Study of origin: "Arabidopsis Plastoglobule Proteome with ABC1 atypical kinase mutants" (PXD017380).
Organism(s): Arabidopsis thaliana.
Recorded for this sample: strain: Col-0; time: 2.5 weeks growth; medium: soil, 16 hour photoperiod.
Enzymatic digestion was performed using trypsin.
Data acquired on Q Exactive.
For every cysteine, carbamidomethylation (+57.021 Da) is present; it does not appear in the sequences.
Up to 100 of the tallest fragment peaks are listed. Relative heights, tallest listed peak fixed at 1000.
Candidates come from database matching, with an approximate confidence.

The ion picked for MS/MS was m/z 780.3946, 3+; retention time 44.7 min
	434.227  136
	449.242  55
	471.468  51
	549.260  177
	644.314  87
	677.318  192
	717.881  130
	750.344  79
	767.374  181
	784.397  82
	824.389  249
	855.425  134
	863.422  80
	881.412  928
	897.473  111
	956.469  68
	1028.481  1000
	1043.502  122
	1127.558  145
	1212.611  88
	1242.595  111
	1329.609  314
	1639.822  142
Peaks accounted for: 1028.481 y(9), 881.412 y(8), 1329.609 y(12), 824.389 y(7), 677.318 y(6), 767.374 b(8)-NH3, 549.260 y(5), 1127.558 y(10), 434.227 y(4), 1242.595 y(11), 897.473 b(9), 1212.611 b(12), 784.397 b(8)
Matches:
- NNNGTGLLLLSDVFGFQDSATR | high
Mods: none; Precursor error: +2.8 ppm; Matched intensity: 80%; Backbone bonds with an ion: 11 of 21; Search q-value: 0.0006; Precursor neutral mass: 2338.162 Da; Order taken from the database: N1-L8, S19-R22